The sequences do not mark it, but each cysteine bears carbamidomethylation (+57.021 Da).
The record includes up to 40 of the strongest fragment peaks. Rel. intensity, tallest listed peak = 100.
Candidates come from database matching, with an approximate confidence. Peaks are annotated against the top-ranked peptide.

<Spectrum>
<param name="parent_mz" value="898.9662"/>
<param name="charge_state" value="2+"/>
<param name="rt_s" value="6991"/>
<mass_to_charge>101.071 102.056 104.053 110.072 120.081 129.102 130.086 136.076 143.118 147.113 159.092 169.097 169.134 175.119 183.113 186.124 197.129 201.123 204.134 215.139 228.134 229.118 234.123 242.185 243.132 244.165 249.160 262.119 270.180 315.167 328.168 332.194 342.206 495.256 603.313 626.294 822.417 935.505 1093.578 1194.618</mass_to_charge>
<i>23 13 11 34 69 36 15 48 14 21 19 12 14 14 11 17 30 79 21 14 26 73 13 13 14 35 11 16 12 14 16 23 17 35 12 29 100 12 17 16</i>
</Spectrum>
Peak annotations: imm. Q 101.071, imm. M 104.053, imm. F 120.081, y1-H2O 129.102, y1-NH3 130.086, imm. Y 136.076, y1 147.113, internal PV-CO 169.134, y2-H2O 186.124, internal PV 197.129, a2 201.123, y2 204.134, internal TI 215.139, internal LN 228.134, b2 229.118, internal NF-CO 234.123, internal NF 262.119, y3-NH3 315.167, internal PVM 328.168, y3 332.194, b3 342.206, y4 495.256, b5 603.313, y5 626.294, y7 822.417, y8 935.505, y10 1093.578, y11 1194.618
Interpretation: DLLNFTGTIPVMYQGK
Assignment confidence: 99%
Precursor mass error: -0.0 ppm | Matched intensity: 80% | Bond coverage: 11 of 15 | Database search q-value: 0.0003 | Protein match: Ubiquitin-conjugating enzyme E2 variant 3 (Uevld, Q3U1V6) | Position in protein: 51-66 | Protein's organism: Mus musculus | Stretches of unproven order: D1-L2, N4-F5, G7-T8, P10-V11

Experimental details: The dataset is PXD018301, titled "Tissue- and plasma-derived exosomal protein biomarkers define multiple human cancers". The study's record names Homo sapiens and Mus musculus. Sample details: strain: Pan02 (pancreatic cancer cell line); material: exosomes from cell culture supernatant; extract: sequential ultracentrifugation, tryptic digest. The peptides result from digestion with trypsin. Dissociation method: HCD.